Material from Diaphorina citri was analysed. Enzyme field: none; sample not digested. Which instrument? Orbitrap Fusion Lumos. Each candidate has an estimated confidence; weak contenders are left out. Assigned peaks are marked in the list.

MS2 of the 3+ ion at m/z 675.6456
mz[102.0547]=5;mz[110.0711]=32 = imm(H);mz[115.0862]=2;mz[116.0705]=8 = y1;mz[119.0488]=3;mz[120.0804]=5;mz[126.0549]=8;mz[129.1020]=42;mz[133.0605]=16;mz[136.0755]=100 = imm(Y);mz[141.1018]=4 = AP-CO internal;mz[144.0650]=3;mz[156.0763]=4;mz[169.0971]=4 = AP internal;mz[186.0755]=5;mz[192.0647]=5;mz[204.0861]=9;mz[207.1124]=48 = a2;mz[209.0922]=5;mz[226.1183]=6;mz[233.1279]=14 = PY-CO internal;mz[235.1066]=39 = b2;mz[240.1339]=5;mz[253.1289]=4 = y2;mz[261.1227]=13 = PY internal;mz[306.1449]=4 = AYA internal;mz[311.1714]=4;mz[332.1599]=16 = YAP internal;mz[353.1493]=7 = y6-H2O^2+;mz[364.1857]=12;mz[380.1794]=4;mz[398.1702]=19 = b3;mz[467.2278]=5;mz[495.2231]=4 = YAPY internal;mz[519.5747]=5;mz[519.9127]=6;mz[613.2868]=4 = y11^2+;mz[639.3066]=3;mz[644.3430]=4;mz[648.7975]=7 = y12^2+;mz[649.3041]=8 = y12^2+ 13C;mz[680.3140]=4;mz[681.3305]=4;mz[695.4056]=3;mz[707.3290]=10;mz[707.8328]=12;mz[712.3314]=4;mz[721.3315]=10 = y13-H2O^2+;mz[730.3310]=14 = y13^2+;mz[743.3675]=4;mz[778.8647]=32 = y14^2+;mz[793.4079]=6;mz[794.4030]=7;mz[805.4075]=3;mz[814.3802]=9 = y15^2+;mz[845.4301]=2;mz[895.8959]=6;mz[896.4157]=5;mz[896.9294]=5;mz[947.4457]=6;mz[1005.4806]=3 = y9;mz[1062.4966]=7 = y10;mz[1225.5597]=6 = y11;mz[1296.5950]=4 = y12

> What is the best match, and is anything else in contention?
YAYAPYAYGGPKYYGSHP, probability 0.99

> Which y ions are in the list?
y1, y2, y9, y10, y11, y12, y13, y14 and y15.